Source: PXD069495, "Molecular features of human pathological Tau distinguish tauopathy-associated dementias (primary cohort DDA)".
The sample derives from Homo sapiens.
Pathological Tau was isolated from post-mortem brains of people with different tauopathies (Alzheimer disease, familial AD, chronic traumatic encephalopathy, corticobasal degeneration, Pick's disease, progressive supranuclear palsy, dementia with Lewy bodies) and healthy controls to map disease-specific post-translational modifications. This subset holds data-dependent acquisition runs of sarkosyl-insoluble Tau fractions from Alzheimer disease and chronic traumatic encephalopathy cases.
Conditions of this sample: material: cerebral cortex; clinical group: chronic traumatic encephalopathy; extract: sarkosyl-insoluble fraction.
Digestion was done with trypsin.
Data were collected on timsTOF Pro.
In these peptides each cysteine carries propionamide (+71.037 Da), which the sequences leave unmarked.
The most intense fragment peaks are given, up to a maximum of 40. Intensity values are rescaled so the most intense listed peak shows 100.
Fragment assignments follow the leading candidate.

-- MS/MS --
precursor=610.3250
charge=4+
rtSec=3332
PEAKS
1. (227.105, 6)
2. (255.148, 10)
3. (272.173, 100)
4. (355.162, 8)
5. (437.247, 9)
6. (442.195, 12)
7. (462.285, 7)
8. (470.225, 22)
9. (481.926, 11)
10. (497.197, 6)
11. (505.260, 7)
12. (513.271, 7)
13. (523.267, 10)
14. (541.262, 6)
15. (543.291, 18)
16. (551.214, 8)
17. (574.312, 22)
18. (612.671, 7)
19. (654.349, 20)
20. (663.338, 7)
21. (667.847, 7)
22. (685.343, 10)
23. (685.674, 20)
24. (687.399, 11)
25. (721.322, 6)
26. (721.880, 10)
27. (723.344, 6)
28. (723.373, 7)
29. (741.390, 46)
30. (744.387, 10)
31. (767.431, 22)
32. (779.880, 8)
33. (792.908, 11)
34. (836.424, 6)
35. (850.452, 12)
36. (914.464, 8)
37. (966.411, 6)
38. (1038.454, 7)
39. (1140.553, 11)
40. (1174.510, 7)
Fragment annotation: {"227.105": "int. PE", "255.148": "y2-NH3", "272.173": "y2", "355.162": "int. PEQ", "442.195": "int. PEQS", "470.225": "int. PTGVD", "497.197": "int. CAHN", "523.267": "y10-H2O++", "541.262": "int. PEQSV", "543.291": "y5", "654.349": "b6", "723.344": "y13++", "723.373": "y7-H2O", "741.390": "y7", "767.431": "b7", "779.880": "y14++", "836.424": "y15++"}
Candidates, best first:
1. IPEQSVLLLHACAHNPTGVDPR, probability 90%
Formula: C106H172N32O32S; Precursor error: +7.1 ppm; Bonds covered: 7 of 21; Protein: Aspartate aminotransferase, mitochondrial (GOT2, P00505); Protein positions: 201-222; Organism: Homo sapiens; Stretches of unproven order: I1-V6, H10-N15, P16-T17, G18-D20, P21-R22